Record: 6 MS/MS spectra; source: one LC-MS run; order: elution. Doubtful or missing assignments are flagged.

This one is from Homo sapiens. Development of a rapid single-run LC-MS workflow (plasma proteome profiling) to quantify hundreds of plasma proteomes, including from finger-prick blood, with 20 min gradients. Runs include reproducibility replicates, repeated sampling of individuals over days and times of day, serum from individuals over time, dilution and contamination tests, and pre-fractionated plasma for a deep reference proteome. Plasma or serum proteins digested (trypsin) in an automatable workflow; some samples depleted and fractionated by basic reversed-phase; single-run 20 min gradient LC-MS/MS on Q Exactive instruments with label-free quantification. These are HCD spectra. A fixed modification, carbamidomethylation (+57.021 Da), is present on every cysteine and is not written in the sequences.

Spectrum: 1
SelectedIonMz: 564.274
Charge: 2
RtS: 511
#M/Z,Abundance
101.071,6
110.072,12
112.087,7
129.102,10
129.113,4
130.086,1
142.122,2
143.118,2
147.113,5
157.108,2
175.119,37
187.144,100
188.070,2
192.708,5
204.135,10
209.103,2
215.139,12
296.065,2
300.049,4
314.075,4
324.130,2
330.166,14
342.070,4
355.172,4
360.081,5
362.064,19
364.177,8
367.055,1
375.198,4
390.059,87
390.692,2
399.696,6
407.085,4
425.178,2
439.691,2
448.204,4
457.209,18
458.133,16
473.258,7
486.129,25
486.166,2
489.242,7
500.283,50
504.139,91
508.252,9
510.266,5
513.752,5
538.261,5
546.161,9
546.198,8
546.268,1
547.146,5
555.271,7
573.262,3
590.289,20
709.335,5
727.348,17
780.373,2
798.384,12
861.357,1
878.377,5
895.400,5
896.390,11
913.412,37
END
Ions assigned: H immonium at 110.072, y1-H2O at 129.102, y1-NH3 at 130.086, y1 at 147.113, a2 at 187.144, y2 at 204.135, internal AH at 209.103, b2 at 215.139, internal DAH at 324.130, b3 at 330.166, y7-H2O 2+ at 355.172, y7 2+ at 364.177, y4 at 375.198, y8-H2O 2+ at 390.692, y8 2+ at 399.696, internal DAHT at 425.178, y9-H2O 2+ at 448.204, y9 2+ at 457.209, y5 at 489.242, a5 at 510.266, y10 2+ at 513.752, b5 at 538.261, p-H2O 2+ at 555.271, y6-NH3 at 573.262, y6 at 590.289, y7-H2O at 709.335, y7 at 727.348, y8-H2O at 780.373, y8 at 798.384, y9-H2O at 895.400, y9-NH3 at 896.390, y9 at 913.412
Suggested sequence: TIDAHTNGNGK (near certain, 99%)
Theoretical neutral mass: 1126.5367 Da | Cleavages seen: 9 of 10

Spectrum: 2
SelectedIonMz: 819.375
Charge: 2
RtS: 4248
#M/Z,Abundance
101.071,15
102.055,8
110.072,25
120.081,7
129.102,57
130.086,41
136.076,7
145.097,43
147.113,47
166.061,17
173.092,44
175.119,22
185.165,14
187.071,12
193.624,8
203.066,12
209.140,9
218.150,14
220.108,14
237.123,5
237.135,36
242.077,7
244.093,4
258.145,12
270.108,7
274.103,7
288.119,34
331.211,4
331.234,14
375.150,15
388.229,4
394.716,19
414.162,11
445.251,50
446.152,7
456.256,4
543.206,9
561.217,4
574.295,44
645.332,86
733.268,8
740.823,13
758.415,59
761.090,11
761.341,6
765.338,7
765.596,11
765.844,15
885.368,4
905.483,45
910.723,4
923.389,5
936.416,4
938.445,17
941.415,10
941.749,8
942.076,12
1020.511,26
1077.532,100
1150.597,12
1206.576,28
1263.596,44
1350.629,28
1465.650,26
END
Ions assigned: E immonium at 102.055, F immonium at 120.081, a2 at 145.097, b2 at 173.092, y1 at 175.119, internal AD at 187.071, internal DS at 203.066, internal GEG at 244.093, b3-H2O at 270.108, internal ADS at 274.103, b3 at 288.119, y3 at 331.211, b4 at 375.150, y4 at 388.229, b5-H2O at 414.162, y5 at 445.251, b6-H2O at 543.206, b6 at 561.217, y6 at 574.295, y7 at 645.332, b8 at 733.268, y8 at 758.415, y9 at 905.483, y10 at 1020.511, y11 at 1077.532, y12 at 1206.576, y13 at 1263.596, y14 at 1350.629, y15 at 1465.650
Suggested sequence: TADSGEGDFLAEGGGVR (near certain, 99%)
Theoretical neutral mass: 1636.7329 Da | Cleavages seen: 14 of 16

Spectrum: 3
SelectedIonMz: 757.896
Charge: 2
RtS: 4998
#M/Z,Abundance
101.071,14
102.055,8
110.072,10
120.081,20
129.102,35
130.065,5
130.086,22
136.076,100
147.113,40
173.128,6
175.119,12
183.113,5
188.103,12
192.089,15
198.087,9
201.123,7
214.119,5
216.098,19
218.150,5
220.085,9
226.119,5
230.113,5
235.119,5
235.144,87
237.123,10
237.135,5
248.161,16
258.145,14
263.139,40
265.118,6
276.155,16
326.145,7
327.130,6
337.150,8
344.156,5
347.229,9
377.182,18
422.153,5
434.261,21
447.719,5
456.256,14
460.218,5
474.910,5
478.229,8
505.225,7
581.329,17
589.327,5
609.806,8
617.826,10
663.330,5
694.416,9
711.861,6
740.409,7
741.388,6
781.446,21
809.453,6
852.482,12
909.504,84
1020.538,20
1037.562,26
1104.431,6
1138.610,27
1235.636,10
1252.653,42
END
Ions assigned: Q immonium at 101.071, F immonium at 120.081, y1-H2O at 129.102, y1-NH3 at 130.086, Y immonium at 136.076, y1 at 147.113, internal SL-CO at 173.128, internal SL-H2O at 183.113, internal NT-CO at 188.103, internal NT-H2O at 198.087, internal SL at 201.123, internal VN at 214.119, internal NT at 216.098, internal TQ at 230.113, a2 at 235.144, y2 at 248.161, b2 at 263.139, internal NTQ-H2O at 326.145, internal NTQ at 344.156, y3 at 347.229, b3 at 377.182, y4 at 434.261, b4-H2O at 460.218, b4 at 478.229, y5 at 581.329, y12-H2O 2+ at 617.826, y6 at 694.416, y7 at 781.446, y8 at 852.482, y9 at 909.504, y10-NH3 at 1020.538, y10 at 1037.562, y11 at 1138.610, y12-NH3 at 1235.636, y12 at 1252.653
Suggested sequence: YVNTQGASLFSVTK (near certain, 99%)
Theoretical neutral mass: 1513.7777 Da | Cleavages seen: 12 of 13

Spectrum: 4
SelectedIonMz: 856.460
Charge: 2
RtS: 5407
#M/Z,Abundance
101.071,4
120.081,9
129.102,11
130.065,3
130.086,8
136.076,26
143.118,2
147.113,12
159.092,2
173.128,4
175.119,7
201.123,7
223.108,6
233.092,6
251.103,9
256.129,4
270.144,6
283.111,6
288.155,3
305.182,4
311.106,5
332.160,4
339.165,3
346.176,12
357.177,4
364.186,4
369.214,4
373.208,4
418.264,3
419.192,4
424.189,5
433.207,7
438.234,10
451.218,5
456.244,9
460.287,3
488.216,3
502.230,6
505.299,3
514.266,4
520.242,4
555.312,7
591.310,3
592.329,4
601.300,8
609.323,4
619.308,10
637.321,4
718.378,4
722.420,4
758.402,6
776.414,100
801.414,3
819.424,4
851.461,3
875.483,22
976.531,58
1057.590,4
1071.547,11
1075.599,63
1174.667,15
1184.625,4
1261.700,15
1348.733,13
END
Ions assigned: y1-H2O at 129.102, y1-NH3 at 130.086, Y immonium at 136.076, y1 at 147.113, internal SL-CO at 173.128, internal SL at 201.123, a2 at 223.108, b2-H2O at 233.092, b2 at 251.103, y3-NH3 at 288.155, y3 at 305.182, b3-H2O at 346.176, b3 at 364.186, internal SSVV at 373.208, y4 at 418.264, b4-H2O at 433.207, b4 at 451.218, y5 at 505.299, b5-H2O at 520.242, y6 at 592.329, a6 at 609.323, b6-H2O at 619.308, b6 at 637.321, b7-H2O at 718.378, y8-H2O at 758.402, y8 at 776.414, b8-H2O at 819.424, y9 at 875.483, y10 at 976.531, y11-H2O at 1057.590, y11 at 1075.599, y12 at 1174.667, y13 at 1261.700, y14 at 1348.733
Suggested sequence: YSLSSVVTVPSSSLGTK (near certain, 99%)
Theoretical neutral mass: 1710.9040 Da | Cleavages seen: 13 of 16

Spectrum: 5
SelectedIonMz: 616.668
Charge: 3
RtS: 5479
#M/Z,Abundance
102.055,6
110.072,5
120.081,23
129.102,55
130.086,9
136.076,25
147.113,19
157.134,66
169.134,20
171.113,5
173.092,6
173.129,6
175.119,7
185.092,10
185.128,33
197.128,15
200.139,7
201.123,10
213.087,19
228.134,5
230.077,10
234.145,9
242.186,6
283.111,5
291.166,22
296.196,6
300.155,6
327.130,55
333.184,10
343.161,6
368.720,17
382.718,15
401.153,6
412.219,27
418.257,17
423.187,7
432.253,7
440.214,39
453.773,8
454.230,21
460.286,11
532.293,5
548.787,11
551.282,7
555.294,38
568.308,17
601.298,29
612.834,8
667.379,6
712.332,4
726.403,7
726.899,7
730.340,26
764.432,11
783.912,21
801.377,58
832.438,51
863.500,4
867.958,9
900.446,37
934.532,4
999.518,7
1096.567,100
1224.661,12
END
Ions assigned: E immonium at 102.055, F immonium at 120.081, y1-H2O at 129.102, y1-NH3 at 130.086, Y immonium at 136.076, y1 at 147.113, a2 at 157.134, internal PV-CO at 169.134, internal VA at 171.113, internal PN(deam)-CO at 185.092, b2 at 185.128, internal PV at 197.128, internal NL-CO at 200.139, internal PN(deam) at 213.087, internal NL at 228.134, internal N(deam)N at 230.077, y2 at 234.145, internal LK at 242.186, y3 at 291.166, internal PVV at 296.196, internal VAE at 300.155, internal PN(deam)N at 327.130, internal N(deam)NL at 343.161, internal PN(deam)NL at 440.214, y4 at 454.230, y10 2+ at 548.787, y15 3+ at 555.294, internal PN(deam)NLK at 568.308, y5 at 601.298, y11 2+ at 612.834, y6-H2O at 712.332, y13 2+ at 726.403, y13 2+ 13C at 726.899, y6 at 730.340, y14 2+ at 783.912, y7 at 801.377, y15 2+ at 832.438, y16 2+ at 867.958, y8 at 900.446, y9 at 999.518, y10 at 1096.567, y11 at 1224.661
Suggested sequence: LAPN(deam)NLKPVVAEFYGSK (likely, 65%) / LAPNN(deam)LKPVVAEFYGSK (long shot, 35%)

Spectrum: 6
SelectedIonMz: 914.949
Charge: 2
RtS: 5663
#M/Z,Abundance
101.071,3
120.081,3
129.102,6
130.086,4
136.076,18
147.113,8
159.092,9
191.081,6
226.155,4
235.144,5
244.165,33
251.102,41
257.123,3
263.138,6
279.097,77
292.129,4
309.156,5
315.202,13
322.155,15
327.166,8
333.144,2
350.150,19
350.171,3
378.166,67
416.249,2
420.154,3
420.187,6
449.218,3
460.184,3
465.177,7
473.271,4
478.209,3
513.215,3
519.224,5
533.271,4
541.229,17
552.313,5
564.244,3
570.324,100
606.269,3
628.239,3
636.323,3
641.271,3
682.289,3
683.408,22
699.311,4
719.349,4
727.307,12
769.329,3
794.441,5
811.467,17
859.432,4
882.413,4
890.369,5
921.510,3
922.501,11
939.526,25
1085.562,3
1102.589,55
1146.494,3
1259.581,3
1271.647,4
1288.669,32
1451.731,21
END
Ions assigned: Q immonium at 101.071, y1-H2O at 129.102, y1-NH3 at 130.086, Y immonium at 136.076, y1 at 147.113, W immonium at 159.092, y2-H2O at 226.155, internal YV-CO at 235.144, y2 at 244.165, a2 at 251.102, internal QQ at 257.123, internal YV at 263.138, b2 at 279.097, internal YQ at 292.129, y3 at 315.202, internal YW-CO at 322.155, internal PGTA at 327.166, internal YW at 350.150, a3 at 350.171, b3 at 378.166, y4 at 416.249, internal YQQ at 420.187, internal VYW at 449.218, y5 at 473.271, internal WYQ at 478.209, internal YWY at 513.215, internal YQQL at 533.271, b4 at 541.229, y6-H2O at 552.313, y6 at 570.324, internal WYQQ at 606.269, y11-NH3 2+ at 636.323, internal YWYQ at 641.271, y7 at 683.408, a5 at 699.311, b5 at 727.307, y8-NH3 at 794.441, y8 at 811.467, b6 at 890.369, y9-H2O at 921.510, y9-NH3 at 922.501, y9 at 939.526, y10-NH3 at 1085.562, y10 at 1102.589, b8 at 1146.494, b9 at 1259.581, y11-NH3 at 1271.647, y11 at 1288.669, y12 at 1451.731
Suggested sequence: N(deam)YVYWYQQLPGTAPK (near certain, 99%)
Theoretical neutral mass: 1827.8832 Da | Cleavages seen: 13 of 14